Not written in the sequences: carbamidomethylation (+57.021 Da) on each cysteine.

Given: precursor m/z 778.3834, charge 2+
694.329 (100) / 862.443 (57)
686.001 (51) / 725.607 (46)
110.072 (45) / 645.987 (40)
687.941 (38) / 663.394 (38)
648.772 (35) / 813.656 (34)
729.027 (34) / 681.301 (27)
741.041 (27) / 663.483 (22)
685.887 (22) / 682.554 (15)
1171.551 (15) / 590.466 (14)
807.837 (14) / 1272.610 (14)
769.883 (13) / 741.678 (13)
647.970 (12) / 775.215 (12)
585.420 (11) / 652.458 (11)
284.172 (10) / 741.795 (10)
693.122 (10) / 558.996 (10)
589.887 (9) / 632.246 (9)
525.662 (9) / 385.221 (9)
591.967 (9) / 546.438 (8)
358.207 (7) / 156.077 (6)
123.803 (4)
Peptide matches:
  GGGPGPRDPPPGETHK (tentative)
Assigned peaks: 284.172: y2 | 385.221: y3 | 862.443: y8 | 694.329: b8 | 1171.551: b13 | 1272.610: b14 | 110.072: imm(H)

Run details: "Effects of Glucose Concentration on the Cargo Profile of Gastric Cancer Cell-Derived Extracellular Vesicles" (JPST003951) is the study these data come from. Source species: Mus musculus. Conditions of this sample: strain: GAN-KP gastric cancer cells; material: extracellular vesicles from conditioned medium. Proteolysis: trypsin. MS/MS acquired on Q Exactive.